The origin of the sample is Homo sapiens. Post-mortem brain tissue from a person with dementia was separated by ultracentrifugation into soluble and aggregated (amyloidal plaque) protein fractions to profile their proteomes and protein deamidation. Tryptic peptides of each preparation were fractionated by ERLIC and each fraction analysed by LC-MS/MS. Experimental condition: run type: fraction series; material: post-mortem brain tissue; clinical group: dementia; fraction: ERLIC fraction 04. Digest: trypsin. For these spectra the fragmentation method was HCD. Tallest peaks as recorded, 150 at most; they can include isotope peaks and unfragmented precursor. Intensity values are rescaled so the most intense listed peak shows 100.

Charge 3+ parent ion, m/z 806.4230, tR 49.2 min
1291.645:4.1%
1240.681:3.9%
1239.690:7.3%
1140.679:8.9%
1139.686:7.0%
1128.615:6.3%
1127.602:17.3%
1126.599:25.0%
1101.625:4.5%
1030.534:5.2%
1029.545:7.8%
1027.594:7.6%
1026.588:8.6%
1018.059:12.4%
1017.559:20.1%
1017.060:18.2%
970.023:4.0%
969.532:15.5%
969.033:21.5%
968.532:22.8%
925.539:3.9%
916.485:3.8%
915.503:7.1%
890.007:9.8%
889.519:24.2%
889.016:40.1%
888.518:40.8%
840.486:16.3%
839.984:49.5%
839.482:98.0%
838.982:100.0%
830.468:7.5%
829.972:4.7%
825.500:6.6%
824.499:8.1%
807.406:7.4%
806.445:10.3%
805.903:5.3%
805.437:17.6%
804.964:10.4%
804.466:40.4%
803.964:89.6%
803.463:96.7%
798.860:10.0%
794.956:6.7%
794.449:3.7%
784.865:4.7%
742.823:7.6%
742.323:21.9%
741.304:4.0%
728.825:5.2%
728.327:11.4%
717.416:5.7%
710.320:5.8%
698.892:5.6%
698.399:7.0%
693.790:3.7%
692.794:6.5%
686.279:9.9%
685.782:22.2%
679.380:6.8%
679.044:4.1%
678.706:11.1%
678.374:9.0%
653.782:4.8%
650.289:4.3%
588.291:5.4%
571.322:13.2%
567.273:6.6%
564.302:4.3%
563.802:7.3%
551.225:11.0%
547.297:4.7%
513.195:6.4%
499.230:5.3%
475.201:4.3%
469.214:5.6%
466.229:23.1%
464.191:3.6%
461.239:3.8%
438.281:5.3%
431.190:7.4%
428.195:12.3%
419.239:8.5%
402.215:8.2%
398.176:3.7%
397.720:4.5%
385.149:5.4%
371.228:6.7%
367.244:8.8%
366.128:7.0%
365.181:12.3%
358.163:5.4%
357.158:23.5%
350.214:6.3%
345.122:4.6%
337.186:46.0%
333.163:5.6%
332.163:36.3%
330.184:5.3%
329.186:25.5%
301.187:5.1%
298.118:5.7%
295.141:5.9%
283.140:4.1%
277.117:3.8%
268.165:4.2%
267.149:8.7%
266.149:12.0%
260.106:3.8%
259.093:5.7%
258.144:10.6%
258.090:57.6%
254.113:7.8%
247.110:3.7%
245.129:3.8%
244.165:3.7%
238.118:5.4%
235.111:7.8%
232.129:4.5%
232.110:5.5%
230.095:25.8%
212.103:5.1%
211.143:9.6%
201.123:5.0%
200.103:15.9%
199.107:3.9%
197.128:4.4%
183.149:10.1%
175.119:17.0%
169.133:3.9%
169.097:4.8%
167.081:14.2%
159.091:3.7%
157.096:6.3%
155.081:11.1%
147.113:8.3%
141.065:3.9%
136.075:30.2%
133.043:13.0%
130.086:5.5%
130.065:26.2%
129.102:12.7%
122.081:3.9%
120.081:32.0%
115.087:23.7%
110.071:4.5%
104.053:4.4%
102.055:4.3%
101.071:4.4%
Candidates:
1. (pyro)-QWSPC(cam)VAPLRLPGGPTGLQPFR - firm, 99%
Chemical formula: C111H169N31O28S
Calculated monoisotopic mass: 2416.2474 Da
Precursor mass error: -0.1 ppm
Intensity explained: 54%
Source protein: Kelch repeat and BTB domain-containing protein 11 (KBTBD11, O94819)
Measured neutral mass: 2416.247 Da
Order not shown by the fragments: Q1-W2, P8-L9, P15-L18, P20-F21
Marked peaks:
101.07 imm. Q
120.08 imm. F
133.04 imm. C(cam)
159.09 imm. W
175.12 y(1)
212.10 int. PGG
268.17 int. VAP
298.12 b(2)
345.12 int. SPC(cam)
357.16 a(3)
358.16 a(3)+i
367.24 int. PLR
385.15 b(3)
402.22 y(3)-17
419.24 y(3)
428.20 int. PC(cam)VA
438.28 int. APLR
464.19 b(4)-18
547.30 y(4)
563.80 y(11)^2
564.30 y(11)^2+i
678.37 y(19)^3
678.71 y(19)^3+i
679.04 y(19)^3+2i
679.38 y(19)^3+3i
698.40 y(13)^2
741.30 b(6)
794.45 y(15)-18^2
794.96 y(15)-17^2
803.46 y(15)^2
803.96 y(15)^2+i
804.47 y(15)^2+2i
804.96 y(15)^2+3i
829.97 y(16)-18^2
830.47 y(16)-17^2
838.98 y(16)^2
839.48 y(16)^2+i
839.98 y(16)^2+2i
840.49 y(16)^2+3i
888.52 y(17)^2
889.02 y(17)^2+i
889.52 y(17)^2+2i
915.50 y(8)
968.53 y(18)^2
969.03 y(18)^2+i
969.53 y(18)^2+2i
1017.06 y(19)^2
1017.56 y(19)^2+i
1018.06 y(19)^2+2i
1029.55 y(10)
1126.60 y(11)
1127.60 y(11)+i
1128.62 y(11)+2i
1239.69 y(12)
1291.65 b(11)